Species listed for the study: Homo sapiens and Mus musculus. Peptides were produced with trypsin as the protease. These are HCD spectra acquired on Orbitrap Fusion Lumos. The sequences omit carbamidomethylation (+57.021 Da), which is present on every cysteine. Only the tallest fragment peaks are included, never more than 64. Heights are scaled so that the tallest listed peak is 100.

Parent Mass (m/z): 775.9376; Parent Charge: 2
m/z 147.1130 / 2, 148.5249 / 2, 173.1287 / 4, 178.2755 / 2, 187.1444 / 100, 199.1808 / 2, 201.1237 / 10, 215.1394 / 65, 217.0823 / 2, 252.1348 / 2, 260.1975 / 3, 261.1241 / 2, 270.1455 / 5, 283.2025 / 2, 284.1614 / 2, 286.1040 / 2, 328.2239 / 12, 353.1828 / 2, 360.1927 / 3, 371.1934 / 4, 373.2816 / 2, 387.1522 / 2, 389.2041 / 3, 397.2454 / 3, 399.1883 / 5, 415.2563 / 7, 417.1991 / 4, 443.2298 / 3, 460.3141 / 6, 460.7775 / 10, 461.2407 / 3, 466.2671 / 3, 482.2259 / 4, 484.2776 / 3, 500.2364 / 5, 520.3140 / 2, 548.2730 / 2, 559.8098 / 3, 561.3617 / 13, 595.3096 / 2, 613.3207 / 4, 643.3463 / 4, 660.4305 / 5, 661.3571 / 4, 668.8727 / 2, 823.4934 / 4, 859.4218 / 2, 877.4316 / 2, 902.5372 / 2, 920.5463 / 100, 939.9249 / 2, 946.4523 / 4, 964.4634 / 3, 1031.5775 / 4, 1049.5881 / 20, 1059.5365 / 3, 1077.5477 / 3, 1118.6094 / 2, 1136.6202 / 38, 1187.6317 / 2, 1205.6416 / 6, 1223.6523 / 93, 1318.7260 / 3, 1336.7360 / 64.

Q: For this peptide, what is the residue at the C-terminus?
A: Lysine, K.

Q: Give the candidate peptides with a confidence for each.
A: TIISSEPYVTSLLK
Match confidence: confident, 99%

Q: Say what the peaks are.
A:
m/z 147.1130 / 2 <y1>, 148.5249 / 2 <?>, 173.1287 / 4 <internal IS-CO>, 178.2755 / 2 <?>, 187.1444 / 100 <a2>, 199.1808 / 2 <?>, 201.1237 / 10 <internal IS>, 215.1394 / 65 <b2>, 217.0823 / 2 <internal SE>, 252.1348 / 2 <?>, 260.1975 / 3 <y2>, 261.1241 / 2 <internal PY>, 270.1455 / 5 <?>, 283.2025 / 2 <?>, 284.1614 / 2 <?>, 286.1040 / 2 <?>, 328.2239 / 12 <b3>, 353.1828 / 2 <?>, 360.1927 / 3 <internal PYV>, 371.1934 / 4 <?>, 373.2816 / 2 <y3>, 387.1522 / 2 <?>, 389.2041 / 3 <?>, 397.2454 / 3 <b4-H2O>, 399.1883 / 5 <?>, 415.2563 / 7 <b4>, 417.1991 / 4 <internal ISSE>, 443.2298 / 3 <?>, 460.3141 / 6 <y4>, 460.7775 / 10 <y8++>, 461.2407 / 3 <internal PYVT>, 466.2671 / 3 <?>, 482.2259 / 4 <?>, 484.2776 / 3 <b5-H2O>, 500.2364 / 5 <?>, 520.3140 / 2 <?>, 548.2730 / 2 <internal PYVTS>, 559.8098 / 3 <y10-H2O++>, 561.3617 / 13 <y5>, 595.3096 / 2 <?>, 613.3207 / 4 <b6-H2O>, 643.3463 / 4 <?>, 660.4305 / 5 <y6>, 661.3571 / 4 <internal PYVTSL>, 668.8727 / 2 <y12++>, 823.4934 / 4 <y7>, 859.4218 / 2 <?>, 877.4316 / 2 <?>, 902.5372 / 2 <y8-H2O>, 920.5463 / 100 <y8>, 939.9249 / 2 <?>, 946.4523 / 4 <?>, 964.4634 / 3 <?>, 1031.5775 / 4 <y9-H2O>, 1049.5881 / 20 <y9>, 1059.5365 / 3 <?>, 1077.5477 / 3 <?>, 1118.6094 / 2 <y10-H2O>, 1136.6202 / 38 <y10>, 1187.6317 / 2 <?>, 1205.6416 / 6 <y11-H2O>, 1223.6523 / 93 <y11>, 1318.7260 / 3 <y12-H2O>, 1336.7360 / 64 <y12>.